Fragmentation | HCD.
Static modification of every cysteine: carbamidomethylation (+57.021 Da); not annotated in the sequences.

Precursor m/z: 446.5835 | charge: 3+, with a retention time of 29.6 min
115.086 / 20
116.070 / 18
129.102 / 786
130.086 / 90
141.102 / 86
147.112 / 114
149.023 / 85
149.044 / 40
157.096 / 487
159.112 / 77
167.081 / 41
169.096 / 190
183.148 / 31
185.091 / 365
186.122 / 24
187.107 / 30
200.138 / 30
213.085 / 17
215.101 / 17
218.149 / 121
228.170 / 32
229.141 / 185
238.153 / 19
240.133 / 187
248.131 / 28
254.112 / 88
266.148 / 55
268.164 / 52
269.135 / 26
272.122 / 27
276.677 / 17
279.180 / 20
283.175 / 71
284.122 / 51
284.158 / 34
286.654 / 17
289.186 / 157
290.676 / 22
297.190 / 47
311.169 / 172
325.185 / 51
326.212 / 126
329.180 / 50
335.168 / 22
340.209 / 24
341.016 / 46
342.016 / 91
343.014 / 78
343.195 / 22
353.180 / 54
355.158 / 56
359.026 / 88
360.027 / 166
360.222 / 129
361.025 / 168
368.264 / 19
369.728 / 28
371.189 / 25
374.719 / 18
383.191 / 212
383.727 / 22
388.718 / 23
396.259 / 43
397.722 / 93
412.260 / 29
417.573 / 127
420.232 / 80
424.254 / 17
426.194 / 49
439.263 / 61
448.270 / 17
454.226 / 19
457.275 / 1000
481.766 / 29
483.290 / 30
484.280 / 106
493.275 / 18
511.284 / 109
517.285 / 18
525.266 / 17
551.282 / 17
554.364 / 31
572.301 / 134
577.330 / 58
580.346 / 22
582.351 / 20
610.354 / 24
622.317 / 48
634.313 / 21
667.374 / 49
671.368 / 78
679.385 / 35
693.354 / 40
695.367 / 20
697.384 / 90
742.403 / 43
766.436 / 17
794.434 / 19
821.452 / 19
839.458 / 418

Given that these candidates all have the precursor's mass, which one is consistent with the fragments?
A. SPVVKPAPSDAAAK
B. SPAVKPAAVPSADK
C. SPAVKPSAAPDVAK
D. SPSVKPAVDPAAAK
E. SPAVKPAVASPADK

D. b and y ions matched to peaks: 8 for A, 6 for B, 10 for C, 20 for D and 6 for E.

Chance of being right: 0.99
Ion assignments:
m/z 147.11: y1
m/z 218.15: y2
m/z 289.19: y3
m/z 360.22: y4
m/z 457.28: y5
m/z 229.14: y5(2+)
m/z 572.30: y6
m/z 286.65: y6(2+)
m/z 671.37: y7
m/z 742.40: y8
m/z 839.46: y9
m/z 420.23: y9(2+)
m/z 484.28: y10(2+)
m/z 577.33: y12(2+)
m/z 417.57: y13(3+)
m/z 185.09: b2
m/z 272.12: b3
m/z 371.19: b4
m/z 667.37: b7
m/z 766.44: b8
m/z 383.73: b8(2+)
m/z 129.10: y1-H2O
m/z 130.09: y1-NH3
m/z 200.14: y2-H2O
m/z 343.20: y4-NH3
m/z 821.45: y9-H2O
m/z 167.08: b2-H2O
m/z 254.11: b3-H2O
m/z 353.18: b4-H2O
m/z 325.19: b7-H2O(2+)
m/z 374.72: b8-H2O(2+)
m/z 157.10: a2
m/z 141.10: PA-CO internal
m/z 159.11: SV-CO internal
m/z 169.10: PA internal
m/z 187.11: SV internal
m/z 213.09: DP internal
m/z 215.10: VD internal
m/z 228.17: VK internal
m/z 240.13: PAA internal
m/z 266.15: PSV-H2O internal
m/z 268.16: PAV internal
m/z 284.12: DPA internal
m/z 284.16: PSV internal
m/z 297.19: KPA internal
m/z 311.17: PAAA internal
m/z 355.16: DPAA internal
m/z 383.19: PAVD internal
m/z 396.26: VKPA internal
m/z 551.28: PAVDPA internal
m/z 580.35: PSVKPA internal